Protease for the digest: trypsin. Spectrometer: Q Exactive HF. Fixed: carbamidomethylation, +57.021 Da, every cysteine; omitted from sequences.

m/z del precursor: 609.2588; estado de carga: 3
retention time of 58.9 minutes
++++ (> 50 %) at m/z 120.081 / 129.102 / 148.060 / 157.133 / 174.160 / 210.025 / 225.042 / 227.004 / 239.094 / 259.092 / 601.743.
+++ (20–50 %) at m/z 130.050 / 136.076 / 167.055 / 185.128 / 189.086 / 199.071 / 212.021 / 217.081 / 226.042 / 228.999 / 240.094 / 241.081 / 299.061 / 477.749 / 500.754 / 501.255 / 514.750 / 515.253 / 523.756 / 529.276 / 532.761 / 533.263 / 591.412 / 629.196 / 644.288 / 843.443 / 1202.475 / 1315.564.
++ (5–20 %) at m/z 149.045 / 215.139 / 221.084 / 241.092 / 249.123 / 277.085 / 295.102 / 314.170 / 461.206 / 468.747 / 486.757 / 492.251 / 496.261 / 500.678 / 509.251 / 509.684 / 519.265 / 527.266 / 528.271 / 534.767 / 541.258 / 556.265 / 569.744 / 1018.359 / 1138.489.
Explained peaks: y1+ = 148.060; b2+ = 185.128; b3+ = 314.170; b4+ = 461.206; b11+ = 1202.475; b11++ = 601.743; b12+ = 1315.564; y1-H2O+ = 130.050; y2-H2O+ = 259.092; a2+ = 157.133; imm F = 120.081
Proposed peptide: ALEM[+15.9949]IDM[+15.9949]HGGDLFSEE [probable]
Formula: C76H116N18O30S2
Mass error: -0.0 ppm
Share of listed intensity explained: 28%
Bonds covered: 6 of 15
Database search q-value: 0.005
Measured neutral mass: 1824.755 Da